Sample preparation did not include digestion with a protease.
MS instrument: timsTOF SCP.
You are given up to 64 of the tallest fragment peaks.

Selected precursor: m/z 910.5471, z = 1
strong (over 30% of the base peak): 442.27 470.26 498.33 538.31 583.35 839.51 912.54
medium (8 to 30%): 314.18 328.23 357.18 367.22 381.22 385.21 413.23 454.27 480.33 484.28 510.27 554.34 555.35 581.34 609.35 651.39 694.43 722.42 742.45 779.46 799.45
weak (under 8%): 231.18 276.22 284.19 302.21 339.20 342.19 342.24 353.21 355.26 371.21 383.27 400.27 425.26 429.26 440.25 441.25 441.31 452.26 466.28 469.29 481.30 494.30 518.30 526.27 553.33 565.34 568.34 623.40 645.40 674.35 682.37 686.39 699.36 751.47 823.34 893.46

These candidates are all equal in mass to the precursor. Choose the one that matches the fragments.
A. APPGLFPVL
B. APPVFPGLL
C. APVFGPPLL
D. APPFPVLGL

It's D: APPFPVLGL. Matches (b and y ions) = 5 for A, 6 for B, 4 for C and 9 for D.

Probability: 99%
Annotation: 302.21 = y3, 383.27 = y4-H2O, 413.23 = b4, 441.25 = int PFPV, 498.33 = y5, 510.27 = b5, 554.34 = int PFPVL, 581.34 = a6, 609.35 = b6, 645.40 = y6, 651.39 = int PPFPVL, 694.43 = a7, 722.42 = b7, 742.45 = y7, 839.51 = y8